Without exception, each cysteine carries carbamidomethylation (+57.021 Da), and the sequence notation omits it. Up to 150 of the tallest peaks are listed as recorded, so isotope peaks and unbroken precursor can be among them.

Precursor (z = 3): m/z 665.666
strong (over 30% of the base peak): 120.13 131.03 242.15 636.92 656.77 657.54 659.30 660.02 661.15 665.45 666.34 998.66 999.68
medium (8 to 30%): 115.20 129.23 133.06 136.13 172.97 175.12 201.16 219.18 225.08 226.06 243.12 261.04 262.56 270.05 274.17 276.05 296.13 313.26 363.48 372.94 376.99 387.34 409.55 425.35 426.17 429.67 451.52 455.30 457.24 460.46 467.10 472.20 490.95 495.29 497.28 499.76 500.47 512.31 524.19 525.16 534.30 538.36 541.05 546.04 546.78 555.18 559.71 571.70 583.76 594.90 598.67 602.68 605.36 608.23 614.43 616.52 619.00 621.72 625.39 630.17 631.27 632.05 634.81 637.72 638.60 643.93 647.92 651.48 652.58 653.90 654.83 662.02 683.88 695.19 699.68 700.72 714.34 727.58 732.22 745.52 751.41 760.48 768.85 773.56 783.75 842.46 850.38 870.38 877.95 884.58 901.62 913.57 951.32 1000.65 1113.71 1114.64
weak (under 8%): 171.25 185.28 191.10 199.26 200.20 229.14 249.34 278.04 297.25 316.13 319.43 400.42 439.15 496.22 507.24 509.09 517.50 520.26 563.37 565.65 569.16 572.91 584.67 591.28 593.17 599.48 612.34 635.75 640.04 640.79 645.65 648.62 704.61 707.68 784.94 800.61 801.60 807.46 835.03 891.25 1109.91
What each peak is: [(175.12, "y1+ +R"), (274.17, "y2+ +V"), (387.34, "y3+ +L"), (524.19, "y4+ +H"), (800.61, "y6+ +YL"), (901.62, "y7+ +T"), (998.66, "y8+ +P"), (1113.71, "y9+ +D"), (242.15, "b2+ +LQ"), (313.26, "b3+ +A"), (660.02, "precursor-H2O+++"), (120.13, "immonium F"), (136.13, "immonium Y"), (525.16, "y4+ 13C")]
ID: LQAFCDFDPTYLHLVR, probability 99%
PTMs: only the fixed ones; Calculated monoisotopic mass: 1993.9720 Da; Explained intensity: 16%; Order taken from the database: L1-Q2, F4-F7, Y11-L12

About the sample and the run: The sample was prepared from Methylorubrum extorquens PA1. Experimental condition: strain: PA1; material: bacterial cells; setting: in planta (Arabidopsis thaliana phyllosphere). enzyme=trypsin. Precursors were fragmented using HCD; instrument: Orbitrap Fusion. Low-resolution MS/MS; allow 0.5 m/z on fragment masses.